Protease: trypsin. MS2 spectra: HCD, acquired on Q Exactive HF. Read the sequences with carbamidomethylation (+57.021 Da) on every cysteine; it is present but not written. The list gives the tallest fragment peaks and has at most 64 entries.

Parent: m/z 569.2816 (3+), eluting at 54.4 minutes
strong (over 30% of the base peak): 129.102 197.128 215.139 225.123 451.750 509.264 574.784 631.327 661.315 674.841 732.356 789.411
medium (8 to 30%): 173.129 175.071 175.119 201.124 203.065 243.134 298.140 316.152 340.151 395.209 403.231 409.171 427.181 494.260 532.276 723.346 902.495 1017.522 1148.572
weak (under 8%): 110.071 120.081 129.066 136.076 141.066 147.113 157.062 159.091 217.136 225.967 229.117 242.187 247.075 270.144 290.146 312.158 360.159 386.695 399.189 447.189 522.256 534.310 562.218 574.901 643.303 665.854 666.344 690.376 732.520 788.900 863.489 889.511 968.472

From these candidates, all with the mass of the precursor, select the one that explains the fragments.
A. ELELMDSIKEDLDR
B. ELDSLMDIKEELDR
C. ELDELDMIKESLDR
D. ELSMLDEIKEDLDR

Option B: ELDSLMDIKEELDR. Matching the b and y ions to the spectrum gives 6 for A, 18 for B, 7 for C and 8 for D.

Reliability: 0.99
Peak identities: 173.129 int SL-CO; 175.071 int DS-CO; 175.119 y1; 201.124 int SL; 203.065 int DS; 215.139 a2; 225.123 b2-H2O; 229.117 int LD; 242.187 int IK; 243.134 b2; 247.075 int MD; 290.146 y2; 298.140 int LDS-H2O; 316.152 int LDS; 340.151 b3-H2O; 360.159 int LMD; 386.695 y6-NH3++; 395.209 y6++; 403.231 y3; 427.181 b4-H2O; 447.189 int DSLM; 451.750 y7++; 509.264 y8++; 532.276 y4; 574.784 y9++; 631.327 y10++; 643.303 y5-H2O; 661.315 y5; 674.841 y11++; 723.346 y12-H2O++; 732.356 y12++; 788.900 y13++; 789.411 y6; 902.495 y7; 1017.522 y8; 1148.572 y9